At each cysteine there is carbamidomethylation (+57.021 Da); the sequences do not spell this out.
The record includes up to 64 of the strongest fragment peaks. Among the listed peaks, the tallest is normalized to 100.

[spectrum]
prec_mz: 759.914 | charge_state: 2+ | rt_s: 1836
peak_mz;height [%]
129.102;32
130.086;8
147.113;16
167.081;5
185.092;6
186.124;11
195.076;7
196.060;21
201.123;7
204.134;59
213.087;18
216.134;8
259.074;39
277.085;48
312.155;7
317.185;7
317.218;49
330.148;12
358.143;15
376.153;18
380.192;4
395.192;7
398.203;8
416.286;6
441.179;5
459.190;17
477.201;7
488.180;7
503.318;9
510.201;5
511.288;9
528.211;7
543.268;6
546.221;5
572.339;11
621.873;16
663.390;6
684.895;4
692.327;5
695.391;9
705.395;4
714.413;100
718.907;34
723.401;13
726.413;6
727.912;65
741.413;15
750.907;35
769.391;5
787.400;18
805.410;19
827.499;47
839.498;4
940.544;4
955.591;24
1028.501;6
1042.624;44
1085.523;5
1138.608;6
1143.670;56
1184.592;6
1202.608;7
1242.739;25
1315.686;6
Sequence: EM[+15.9949]VTSKLPNSVLGK, 99%
Intensity explained: 84%
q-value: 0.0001
Source protein: EH domain-containing protein 4 (EHD4, Q9H223)
Location: 473-486
Species: Homo sapiens
Order not fixed by the main ion series: P8-N9
Interpreted peaks: 714.413: y7, 727.912: parent-CH4SO++, 204.134: y2, 1143.670: y11, 317.218: y3, 277.085: b2, 827.499: y8, 1042.624: y10, 259.074: b2-H2O, 750.907: parent-H2O++, 129.102: y1-H2O, 1242.739: y12, 955.591: y9, 805.410: b7, 787.400: b7-H2O, 376.153: b3, 213.087: b2-CH4SO, 459.190: b4-H2O, 621.873: y12++, 147.113: y1, 741.413: b7-CH4SO, 358.143: b3-H2O, 186.124: y2-H2O, 572.339: y11++, 511.288: int. PNSVL, 695.391: y13++, 503.318: y5, 130.086: y1-NH3, 216.134: int. SK, 398.203: int. PNSV, 1202.608: b11, 312.155: b3-CH4SO, 201.123: int. VT, 477.201: b4, 416.286: y4, 1184.592: b11-H2O, 1138.608: b11-CH4SO, 1315.686: b12, 543.268: b10-H2O++, 663.390: y13-CH4SO++, 546.221: b5-H2O, 692.327: b6, 1085.523: b10-H2O

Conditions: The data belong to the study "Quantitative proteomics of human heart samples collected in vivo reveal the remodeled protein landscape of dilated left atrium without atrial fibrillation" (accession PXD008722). The sample was obtained from Homo sapiens. Recorded for this sample: material: right atrium biopsy; clinical group: mitral valve regurgitation; fraction: 12. Proteolytic enzyme: trypsin. MS instrument: Q Exactive | fragmentation: HCD.